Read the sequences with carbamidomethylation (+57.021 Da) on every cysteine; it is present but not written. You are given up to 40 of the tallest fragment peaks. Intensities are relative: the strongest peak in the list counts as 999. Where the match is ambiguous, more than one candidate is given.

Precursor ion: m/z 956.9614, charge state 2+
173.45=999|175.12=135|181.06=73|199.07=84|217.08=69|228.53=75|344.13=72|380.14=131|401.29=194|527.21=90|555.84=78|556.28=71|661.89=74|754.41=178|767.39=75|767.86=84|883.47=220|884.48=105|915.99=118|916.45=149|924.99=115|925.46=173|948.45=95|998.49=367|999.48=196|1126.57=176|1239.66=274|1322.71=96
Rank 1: [Acetyl]-SSYFM[Oxidation]LKDEHTDLLR, 90%
PTMs: acetylation on the N-terminus and oxidation on M5
Chemical formula: C84H129N21O28S
Explained intensity: 48%
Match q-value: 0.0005
Protein: 2-hydroxyglutaryl-CoA dehydratase D-component (hgdB, D5RC19)
Protein positions: 202-216
Organism: Fusobacterium nucleatum
Observed mass: 1911.908 Da
Annotated peaks:
- 175.12: y1
- 199.07: b2-H2O
- 217.08: b2
- 380.14: b3
- 401.29: y3
- 527.21: b4
- 754.41: y6
- 767.39: y12++
- 883.47: y7
- 948.45: prec-NH3++
- 998.49: y8
- 1126.57: y9
- 1239.66: y10
- 1322.71: y11-CH4SO

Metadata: The sample is from Fusobacterium nucleatum subsp. nucleatum ATCC 23726. Recorded for this sample: strain: ATCC 23726. The peptides result from digestion with trypsin. The measurements used Orbitrap Fusion as the mass spectrometer and HCD for fragmentation.